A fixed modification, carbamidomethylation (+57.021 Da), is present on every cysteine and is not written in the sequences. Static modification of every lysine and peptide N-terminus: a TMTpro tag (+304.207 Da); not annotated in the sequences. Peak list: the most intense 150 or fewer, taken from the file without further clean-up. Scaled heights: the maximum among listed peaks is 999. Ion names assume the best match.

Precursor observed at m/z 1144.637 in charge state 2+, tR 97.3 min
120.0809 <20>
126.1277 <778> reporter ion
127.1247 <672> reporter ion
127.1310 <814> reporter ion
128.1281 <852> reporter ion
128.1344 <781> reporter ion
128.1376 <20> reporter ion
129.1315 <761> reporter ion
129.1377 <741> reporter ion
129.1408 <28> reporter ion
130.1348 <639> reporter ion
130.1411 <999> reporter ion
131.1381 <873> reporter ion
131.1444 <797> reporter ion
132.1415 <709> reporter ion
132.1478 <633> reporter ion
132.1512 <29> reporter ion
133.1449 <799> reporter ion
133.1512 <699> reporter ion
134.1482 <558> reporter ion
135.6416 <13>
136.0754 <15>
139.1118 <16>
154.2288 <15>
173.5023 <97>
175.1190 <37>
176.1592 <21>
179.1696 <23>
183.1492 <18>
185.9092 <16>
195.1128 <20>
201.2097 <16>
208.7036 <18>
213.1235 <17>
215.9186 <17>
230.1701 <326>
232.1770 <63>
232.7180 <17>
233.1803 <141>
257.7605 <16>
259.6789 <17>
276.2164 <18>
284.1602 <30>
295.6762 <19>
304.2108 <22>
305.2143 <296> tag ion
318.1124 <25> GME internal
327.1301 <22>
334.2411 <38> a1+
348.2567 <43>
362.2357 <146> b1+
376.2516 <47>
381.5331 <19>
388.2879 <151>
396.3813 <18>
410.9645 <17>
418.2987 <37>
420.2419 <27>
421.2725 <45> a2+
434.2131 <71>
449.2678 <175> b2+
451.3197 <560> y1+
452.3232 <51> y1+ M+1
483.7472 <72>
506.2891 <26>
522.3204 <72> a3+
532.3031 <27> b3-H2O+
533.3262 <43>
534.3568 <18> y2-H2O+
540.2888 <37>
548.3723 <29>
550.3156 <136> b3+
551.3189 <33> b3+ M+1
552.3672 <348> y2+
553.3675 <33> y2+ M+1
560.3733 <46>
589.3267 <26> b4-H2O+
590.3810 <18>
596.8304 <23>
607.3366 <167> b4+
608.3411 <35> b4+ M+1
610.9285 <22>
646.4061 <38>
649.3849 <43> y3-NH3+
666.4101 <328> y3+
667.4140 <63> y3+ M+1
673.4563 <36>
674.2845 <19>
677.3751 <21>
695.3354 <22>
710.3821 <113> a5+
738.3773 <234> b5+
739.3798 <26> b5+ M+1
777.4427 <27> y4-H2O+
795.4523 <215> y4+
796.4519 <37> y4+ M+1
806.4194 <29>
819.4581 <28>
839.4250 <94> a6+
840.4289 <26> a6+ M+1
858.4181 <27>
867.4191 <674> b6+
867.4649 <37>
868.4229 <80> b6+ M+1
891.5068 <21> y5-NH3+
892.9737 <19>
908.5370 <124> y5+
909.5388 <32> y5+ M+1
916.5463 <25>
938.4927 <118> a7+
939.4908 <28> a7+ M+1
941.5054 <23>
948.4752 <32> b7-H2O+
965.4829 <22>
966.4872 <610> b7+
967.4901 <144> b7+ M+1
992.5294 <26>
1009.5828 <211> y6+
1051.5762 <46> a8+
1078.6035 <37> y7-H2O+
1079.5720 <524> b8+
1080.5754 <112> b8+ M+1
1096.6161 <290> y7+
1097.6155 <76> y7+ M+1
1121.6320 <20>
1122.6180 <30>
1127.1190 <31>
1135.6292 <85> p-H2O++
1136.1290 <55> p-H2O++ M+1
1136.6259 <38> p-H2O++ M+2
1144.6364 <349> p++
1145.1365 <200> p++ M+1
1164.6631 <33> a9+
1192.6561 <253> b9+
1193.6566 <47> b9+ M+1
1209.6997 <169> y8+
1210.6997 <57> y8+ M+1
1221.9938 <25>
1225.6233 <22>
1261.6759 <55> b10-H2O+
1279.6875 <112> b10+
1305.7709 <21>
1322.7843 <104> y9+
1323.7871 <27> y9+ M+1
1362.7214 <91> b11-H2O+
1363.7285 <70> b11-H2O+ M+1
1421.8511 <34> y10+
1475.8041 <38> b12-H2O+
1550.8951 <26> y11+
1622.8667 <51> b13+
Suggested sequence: GSTGMEVLLSTLENTK
Confidence: 0.99
Next best: none
PTMs: only the fixed ones
Calculated mass: 2287.2590 Da
Backbone bonds with an ion: 15 of 15
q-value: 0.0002
Measured neutral mass: 2287.259 Da
Stretches of unproven order: none

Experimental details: Species of origin: Rattus norvegicus. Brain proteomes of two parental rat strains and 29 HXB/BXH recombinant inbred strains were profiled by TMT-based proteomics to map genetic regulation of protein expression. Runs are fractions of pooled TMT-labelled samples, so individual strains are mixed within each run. The digestion used trypsin. Spectra were recorded on Orbitrap Fusion using HCD fragmentation.